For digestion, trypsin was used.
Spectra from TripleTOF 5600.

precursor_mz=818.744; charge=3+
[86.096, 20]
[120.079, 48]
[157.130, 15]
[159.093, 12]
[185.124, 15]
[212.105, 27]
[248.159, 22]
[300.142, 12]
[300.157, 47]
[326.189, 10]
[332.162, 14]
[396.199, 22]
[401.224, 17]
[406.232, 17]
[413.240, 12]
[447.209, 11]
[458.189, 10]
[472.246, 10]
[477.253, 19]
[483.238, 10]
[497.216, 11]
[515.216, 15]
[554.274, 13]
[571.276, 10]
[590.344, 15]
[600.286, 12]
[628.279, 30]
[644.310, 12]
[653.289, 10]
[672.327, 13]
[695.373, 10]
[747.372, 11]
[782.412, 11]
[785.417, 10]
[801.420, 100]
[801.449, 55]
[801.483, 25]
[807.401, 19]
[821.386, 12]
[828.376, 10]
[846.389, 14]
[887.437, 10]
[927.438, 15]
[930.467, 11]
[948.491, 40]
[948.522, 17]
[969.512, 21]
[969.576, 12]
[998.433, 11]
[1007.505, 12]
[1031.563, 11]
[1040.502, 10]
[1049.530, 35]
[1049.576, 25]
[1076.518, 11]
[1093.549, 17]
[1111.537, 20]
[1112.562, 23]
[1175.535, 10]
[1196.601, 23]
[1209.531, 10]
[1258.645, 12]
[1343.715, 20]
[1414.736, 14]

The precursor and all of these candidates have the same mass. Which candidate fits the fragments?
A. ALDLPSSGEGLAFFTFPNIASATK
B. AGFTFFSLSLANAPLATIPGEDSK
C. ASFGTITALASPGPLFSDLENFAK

A fits best. Count of matched b and y ions: 13 for A, 0 for B and 0 for C.

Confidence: 99%
Matched peaks:
86.096  imm(L/I)
120.079  imm(F)
248.159  y2
300.157  b3
401.224  y8++
406.232  y4
413.240  b4
458.189  int(PSSGE)
590.344  y6
801.449  y8
927.438  b10
948.522  y9
1031.563  y10-H2O
1049.576  y10
1093.549  b12-H2O
1258.645  b13
1343.715  y12
1414.736  y13